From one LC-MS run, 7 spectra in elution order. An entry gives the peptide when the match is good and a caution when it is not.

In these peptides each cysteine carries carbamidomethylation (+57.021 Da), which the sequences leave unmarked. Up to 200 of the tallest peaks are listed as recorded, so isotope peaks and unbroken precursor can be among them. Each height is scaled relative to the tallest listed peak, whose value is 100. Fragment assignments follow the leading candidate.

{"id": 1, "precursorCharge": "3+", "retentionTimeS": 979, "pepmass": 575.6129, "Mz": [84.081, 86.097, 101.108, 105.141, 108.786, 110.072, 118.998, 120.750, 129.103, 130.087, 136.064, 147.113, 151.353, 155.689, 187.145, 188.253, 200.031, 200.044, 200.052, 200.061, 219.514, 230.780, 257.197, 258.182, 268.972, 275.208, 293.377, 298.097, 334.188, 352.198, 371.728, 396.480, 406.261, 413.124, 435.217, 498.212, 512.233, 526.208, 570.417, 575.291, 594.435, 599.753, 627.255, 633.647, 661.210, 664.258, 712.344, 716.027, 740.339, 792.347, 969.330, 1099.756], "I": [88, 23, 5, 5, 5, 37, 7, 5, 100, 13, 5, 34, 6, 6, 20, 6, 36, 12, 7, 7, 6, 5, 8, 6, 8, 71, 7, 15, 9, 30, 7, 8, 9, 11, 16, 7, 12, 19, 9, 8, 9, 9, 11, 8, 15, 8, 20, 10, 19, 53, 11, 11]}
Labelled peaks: nothing assigned
Interpretation: not identified
Observed mass: 1723.817 Da

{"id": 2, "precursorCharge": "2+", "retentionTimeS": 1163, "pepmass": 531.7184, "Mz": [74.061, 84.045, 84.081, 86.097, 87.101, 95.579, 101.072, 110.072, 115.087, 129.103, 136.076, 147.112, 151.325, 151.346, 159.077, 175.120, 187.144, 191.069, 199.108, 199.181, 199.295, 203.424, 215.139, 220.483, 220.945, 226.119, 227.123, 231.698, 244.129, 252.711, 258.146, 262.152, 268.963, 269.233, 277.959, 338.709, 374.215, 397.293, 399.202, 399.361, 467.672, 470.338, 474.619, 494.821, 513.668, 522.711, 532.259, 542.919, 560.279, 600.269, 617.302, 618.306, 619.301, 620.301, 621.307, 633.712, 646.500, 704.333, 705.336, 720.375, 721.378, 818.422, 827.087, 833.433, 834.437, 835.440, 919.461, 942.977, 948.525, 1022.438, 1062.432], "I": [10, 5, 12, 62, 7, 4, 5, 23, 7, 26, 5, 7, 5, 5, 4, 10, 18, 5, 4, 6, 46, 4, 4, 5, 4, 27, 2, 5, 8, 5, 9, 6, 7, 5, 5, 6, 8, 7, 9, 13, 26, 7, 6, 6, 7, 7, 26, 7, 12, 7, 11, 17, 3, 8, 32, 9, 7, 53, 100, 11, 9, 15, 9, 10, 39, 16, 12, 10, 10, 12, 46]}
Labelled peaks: nothing assigned
Interpretation: unidentified
Observed mass: 1061.422 Da
Part of the spectrum fits: AATLSGGEAQR, 2+, precursor 530.77. Ions: 175.12 y1 | 244.13 b3 | 374.22 y3 | 560.28 y5 | 617.30 y6 | 704.33 y7

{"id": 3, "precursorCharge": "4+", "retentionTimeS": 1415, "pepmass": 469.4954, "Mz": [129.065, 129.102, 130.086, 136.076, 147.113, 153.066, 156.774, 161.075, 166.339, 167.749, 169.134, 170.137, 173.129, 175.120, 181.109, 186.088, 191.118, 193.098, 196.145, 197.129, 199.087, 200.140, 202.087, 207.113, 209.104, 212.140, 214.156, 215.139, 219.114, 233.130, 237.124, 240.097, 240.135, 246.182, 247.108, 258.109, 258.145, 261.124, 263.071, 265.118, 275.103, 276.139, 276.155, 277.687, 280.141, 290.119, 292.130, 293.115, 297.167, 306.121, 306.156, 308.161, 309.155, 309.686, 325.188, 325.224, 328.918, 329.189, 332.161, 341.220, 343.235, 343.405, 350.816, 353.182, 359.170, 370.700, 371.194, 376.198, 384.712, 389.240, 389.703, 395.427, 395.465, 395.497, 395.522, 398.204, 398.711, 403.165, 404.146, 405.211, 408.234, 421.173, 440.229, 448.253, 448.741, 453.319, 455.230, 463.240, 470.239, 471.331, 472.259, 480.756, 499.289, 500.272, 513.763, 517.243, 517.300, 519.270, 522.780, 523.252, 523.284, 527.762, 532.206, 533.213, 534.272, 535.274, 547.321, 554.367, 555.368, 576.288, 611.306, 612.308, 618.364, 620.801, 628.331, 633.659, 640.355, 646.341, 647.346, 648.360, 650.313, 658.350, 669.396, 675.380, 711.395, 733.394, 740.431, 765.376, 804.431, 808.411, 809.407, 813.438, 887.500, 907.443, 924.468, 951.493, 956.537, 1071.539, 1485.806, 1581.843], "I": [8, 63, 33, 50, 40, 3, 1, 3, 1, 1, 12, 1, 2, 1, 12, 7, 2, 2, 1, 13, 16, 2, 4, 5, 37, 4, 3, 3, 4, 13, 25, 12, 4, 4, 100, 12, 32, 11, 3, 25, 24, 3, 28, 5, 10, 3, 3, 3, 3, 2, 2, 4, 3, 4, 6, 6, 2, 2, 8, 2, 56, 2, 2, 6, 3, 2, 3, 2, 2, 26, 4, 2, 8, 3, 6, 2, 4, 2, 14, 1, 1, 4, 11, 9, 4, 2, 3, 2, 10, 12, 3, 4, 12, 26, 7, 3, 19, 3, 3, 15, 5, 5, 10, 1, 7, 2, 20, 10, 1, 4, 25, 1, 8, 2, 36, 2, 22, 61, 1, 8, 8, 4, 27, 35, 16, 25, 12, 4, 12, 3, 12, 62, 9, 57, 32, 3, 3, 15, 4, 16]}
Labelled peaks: nothing assigned
Interpretation: none found
Observed mass: 1873.952 Da

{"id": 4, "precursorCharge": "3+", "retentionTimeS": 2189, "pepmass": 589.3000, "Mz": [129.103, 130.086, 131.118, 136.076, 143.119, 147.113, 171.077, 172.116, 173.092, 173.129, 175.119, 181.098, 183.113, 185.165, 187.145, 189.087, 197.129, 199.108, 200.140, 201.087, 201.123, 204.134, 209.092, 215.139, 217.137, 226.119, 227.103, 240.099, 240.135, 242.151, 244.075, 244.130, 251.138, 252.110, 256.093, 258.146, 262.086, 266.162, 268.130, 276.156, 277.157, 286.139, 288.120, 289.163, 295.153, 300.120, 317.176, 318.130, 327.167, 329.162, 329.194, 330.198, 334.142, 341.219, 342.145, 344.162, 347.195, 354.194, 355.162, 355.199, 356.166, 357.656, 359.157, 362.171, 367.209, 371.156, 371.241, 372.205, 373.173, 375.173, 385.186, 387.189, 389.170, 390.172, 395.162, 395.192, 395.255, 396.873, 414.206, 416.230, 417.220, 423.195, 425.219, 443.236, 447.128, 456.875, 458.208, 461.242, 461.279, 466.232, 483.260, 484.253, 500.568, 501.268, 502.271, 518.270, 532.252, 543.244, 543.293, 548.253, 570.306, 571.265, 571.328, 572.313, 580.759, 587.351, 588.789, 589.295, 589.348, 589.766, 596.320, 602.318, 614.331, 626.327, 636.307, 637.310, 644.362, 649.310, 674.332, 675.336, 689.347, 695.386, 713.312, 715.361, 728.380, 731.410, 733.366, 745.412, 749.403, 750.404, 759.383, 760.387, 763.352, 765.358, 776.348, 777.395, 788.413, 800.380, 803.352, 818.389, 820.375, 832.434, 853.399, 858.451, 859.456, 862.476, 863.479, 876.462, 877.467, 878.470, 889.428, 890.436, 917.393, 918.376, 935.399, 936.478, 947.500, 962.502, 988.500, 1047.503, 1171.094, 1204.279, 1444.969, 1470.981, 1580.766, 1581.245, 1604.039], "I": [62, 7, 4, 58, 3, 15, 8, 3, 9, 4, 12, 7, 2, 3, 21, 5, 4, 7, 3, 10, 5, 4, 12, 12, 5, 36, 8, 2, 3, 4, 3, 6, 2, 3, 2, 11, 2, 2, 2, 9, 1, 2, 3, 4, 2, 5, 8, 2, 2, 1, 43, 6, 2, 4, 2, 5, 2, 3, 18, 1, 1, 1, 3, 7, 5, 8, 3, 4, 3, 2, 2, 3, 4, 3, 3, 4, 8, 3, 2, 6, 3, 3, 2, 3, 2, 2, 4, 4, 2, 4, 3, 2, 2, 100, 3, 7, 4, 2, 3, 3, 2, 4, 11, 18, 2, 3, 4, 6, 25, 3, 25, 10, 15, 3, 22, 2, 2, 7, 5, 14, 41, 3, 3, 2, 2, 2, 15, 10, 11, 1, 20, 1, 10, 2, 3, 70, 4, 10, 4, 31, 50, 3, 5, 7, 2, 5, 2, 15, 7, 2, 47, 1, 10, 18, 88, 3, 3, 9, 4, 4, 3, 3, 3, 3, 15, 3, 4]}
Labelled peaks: nothing assigned
Interpretation: unknown
Observed mass: 1764.878 Da
Part of the spectrum fits: KTWPTYVAESTPQEK, 3+, precursor 588.97. Ions: 147.11 y1 | 276.16 y2 | 416.23 b3 | 501.27 y4 | 602.32 y5 | 614.33 b5 | 689.35 y6 | 777.40 b6 | 818.39 y7 | 876.46 b7 | 889.43 y8 | 947.50 b8 | 988.50 y9

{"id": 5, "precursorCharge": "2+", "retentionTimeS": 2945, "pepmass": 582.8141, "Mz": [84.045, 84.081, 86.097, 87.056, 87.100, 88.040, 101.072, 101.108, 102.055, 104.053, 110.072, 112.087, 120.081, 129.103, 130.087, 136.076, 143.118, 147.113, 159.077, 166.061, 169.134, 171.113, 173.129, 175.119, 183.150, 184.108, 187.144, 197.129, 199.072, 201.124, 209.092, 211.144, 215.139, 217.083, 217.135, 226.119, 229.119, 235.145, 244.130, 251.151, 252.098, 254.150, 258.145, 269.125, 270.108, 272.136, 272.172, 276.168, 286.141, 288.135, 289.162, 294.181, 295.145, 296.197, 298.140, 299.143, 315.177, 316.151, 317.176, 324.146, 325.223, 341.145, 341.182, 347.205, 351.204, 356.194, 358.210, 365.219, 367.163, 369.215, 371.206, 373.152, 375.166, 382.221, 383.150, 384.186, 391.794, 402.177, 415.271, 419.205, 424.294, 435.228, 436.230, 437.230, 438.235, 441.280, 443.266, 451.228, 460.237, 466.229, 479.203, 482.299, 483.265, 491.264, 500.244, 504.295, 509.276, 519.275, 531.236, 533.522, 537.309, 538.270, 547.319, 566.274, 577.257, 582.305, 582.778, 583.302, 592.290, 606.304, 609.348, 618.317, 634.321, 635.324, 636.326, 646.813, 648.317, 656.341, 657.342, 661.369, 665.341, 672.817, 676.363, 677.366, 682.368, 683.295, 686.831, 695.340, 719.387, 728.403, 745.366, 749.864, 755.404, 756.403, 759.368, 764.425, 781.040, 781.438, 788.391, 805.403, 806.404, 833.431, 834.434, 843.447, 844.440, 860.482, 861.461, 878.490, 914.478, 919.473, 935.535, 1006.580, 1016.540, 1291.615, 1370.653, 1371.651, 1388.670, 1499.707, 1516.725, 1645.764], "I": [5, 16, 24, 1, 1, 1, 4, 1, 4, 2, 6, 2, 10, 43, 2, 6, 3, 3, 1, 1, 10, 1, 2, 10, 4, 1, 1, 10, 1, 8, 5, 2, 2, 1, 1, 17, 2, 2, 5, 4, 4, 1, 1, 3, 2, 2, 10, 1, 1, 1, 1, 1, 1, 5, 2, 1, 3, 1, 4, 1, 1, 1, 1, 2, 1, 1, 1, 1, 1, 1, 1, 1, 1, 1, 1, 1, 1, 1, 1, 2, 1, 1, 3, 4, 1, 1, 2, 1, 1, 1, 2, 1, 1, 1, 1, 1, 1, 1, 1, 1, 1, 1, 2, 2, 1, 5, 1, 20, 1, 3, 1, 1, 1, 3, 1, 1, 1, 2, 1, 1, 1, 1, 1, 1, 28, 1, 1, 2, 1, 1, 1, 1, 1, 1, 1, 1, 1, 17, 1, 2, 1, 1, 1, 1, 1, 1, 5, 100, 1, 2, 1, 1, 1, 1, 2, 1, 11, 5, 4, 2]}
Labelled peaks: nothing assigned
Interpretation: not identified
Observed mass: 1163.614 Da

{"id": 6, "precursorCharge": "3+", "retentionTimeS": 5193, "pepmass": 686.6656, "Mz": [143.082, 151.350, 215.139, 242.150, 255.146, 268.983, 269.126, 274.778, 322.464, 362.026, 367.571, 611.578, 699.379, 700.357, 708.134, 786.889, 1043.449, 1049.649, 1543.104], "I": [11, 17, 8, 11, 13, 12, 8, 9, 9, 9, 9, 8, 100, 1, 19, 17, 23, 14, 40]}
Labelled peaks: nothing assigned
Interpretation: no peptide assigned
Observed mass: 2056.975 Da

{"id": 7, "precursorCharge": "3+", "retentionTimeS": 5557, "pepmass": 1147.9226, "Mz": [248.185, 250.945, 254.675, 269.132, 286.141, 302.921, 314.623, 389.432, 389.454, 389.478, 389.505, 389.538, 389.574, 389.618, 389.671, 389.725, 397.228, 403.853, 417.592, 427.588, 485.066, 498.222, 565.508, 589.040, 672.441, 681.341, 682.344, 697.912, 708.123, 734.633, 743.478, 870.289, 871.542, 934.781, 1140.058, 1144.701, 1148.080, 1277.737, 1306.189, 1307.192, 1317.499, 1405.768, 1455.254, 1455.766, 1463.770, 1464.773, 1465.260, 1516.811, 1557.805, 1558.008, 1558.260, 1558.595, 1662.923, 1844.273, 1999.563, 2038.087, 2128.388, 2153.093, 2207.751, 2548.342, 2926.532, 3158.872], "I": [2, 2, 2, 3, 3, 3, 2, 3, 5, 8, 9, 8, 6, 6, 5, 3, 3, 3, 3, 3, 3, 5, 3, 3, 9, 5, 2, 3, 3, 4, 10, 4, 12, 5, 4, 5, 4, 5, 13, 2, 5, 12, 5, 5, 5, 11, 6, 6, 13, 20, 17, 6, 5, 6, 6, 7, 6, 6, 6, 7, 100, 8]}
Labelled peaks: 286.14 b3 | 498.22 b5-H2O | 672.44 y6 | 743.48 y7 | 871.54 y8 | 1306.19 y23^2+ | 1405.77 y12 | 1455.25 y26-NH3^2+ | 1455.77 y26-NH3^2+ 13C | 1463.77 y26^2+ | 1516.81 y13-NH3 | 2926.53 y26
Interpretation: GVETEPAFSGSIIDTFEKQEEYIQAASLLLR
Confidence: low, 60%
Observed mass: 3440.746 Da

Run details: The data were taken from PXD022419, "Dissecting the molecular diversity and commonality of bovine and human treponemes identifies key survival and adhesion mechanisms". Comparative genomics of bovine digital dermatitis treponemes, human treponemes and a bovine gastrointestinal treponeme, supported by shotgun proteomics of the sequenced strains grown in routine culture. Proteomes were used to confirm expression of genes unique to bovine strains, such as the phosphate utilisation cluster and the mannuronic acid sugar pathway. Experimental condition: organism: Treponema phagedenis; material: cell pellet. Cleavage enzyme: trypsin. Data were collected on Q Exactive.